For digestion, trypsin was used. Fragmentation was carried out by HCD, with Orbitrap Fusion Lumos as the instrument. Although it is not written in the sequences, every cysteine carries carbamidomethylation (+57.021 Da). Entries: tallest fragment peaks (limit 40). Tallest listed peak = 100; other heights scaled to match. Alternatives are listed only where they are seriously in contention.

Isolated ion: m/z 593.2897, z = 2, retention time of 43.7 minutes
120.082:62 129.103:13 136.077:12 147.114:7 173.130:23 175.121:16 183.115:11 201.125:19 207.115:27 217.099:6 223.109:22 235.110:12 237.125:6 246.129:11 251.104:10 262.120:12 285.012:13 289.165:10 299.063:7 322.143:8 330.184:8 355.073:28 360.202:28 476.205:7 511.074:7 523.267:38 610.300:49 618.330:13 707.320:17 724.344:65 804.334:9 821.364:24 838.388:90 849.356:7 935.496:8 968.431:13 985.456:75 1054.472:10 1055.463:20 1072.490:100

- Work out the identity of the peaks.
  m/z 175.121: y1 +R
m/z 289.165: y2 +N
m/z 360.202: y3 +A
m/z 523.267: y4 +Y
m/z 610.300: y5 +S
m/z 724.344: y6 +N
m/z 838.388: y7 +N
m/z 985.456: y8 +F
m/z 1072.490: y9 +S
m/z 201.125: b2 +IS
m/z 707.320: y6-NH3
m/z 821.364: y7-NH3
m/z 968.431: y8-NH3
m/z 1054.472: y9-H2O
m/z 1055.463: y9-NH3
m/z 183.115: b2-H2O
m/z 330.184: b3-H2O
m/z 173.130: a2
m/z 207.115: SF-CO internal
m/z 217.099: SF-H2O internal
m/z 223.109: SY-CO internal
m/z 235.110: SF internal
m/z 251.104: SY internal
m/z 262.120: FN internal
m/z 322.143: SYA internal
m/z 120.082: imm F
m/z 136.077: imm Y

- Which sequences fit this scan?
  ISFNNSYANR (confidence 0.99)

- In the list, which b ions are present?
  b2.

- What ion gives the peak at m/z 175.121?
  Peak at m/z 175.121, assigned y1: the last residue (R), charge 1+.

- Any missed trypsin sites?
  No.